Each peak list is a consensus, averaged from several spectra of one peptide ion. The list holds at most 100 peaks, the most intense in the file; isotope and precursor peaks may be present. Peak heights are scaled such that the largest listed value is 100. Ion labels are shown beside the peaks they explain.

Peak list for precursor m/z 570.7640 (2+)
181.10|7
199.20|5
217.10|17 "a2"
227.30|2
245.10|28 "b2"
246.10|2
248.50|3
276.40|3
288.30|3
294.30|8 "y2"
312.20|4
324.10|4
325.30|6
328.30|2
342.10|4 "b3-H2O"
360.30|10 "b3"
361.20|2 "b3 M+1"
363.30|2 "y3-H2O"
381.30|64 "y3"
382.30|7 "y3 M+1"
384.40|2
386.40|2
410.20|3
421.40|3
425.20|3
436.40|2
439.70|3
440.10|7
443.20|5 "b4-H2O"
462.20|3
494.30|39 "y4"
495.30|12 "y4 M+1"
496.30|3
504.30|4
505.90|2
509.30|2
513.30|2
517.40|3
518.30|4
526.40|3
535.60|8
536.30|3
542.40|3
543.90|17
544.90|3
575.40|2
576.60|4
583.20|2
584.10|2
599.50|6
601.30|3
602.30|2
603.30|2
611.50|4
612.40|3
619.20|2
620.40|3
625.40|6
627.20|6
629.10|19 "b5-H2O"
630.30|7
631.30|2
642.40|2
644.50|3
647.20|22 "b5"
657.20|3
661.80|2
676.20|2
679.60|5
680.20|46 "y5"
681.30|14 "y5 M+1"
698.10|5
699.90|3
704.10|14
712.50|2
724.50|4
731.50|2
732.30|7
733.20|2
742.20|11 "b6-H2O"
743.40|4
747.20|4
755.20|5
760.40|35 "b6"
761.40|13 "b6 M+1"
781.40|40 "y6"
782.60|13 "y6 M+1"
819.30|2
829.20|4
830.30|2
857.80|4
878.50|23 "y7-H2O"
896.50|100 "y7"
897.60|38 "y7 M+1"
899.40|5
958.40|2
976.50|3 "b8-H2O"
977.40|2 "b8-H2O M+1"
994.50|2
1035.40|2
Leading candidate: DEDTWISFK, 99%
Modified residues: none | Formula: C52H73N11O18 | Matched intensity: 68% | Backbone bonds with an ion: 6 of 8 | Organism: Schizosaccharomyces pombe | Order not shown by the fragments: D1-E2, F8-K9

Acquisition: This one is from Schizosaccharomyces pombe. Precursor fragmentation: CID. Low-resolution MS/MS; allow 0.5 m/z on fragment masses.